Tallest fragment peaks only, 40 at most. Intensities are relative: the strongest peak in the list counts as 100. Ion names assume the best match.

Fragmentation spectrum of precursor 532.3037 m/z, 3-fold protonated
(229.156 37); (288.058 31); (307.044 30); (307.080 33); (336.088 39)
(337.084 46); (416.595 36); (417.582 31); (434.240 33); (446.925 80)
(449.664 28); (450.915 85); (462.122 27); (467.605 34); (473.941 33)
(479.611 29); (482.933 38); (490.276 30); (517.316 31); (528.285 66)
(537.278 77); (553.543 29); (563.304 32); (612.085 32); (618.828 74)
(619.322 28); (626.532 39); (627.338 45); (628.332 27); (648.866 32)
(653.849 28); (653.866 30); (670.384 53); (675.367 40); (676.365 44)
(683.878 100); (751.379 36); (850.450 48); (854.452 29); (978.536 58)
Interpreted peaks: y_2+ = 229.156 | int(KFQL) = 517.316 | b_5+ = 537.278 | b_10++ = 563.304 | b_11-NH3++ = 618.828 | b_6-NH3+ = 619.322 | b_11++ = 627.338 | b_12-NH3++ = 675.367 | b_12++ = 683.878 | b_7+ = 751.379 | b_8+ = 850.450 | b_9+ = 978.536
Peptide call: AKEAHVDVKFQLPI (99%)
Chemical formula: C74H119N19O20
Matched intensity: 36%
Species: Mus musculus
Neutral mass: 1593.889 Da
Order taken from the database: A1-H5, V6-D7, P13-I14

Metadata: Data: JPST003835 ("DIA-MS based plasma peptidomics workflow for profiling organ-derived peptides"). Biological source: Mus musculus. Recorded for this sample: material: kidney; extract: endogenous peptide extract. Protease: none. Acquisition instrument: timsTOF HT.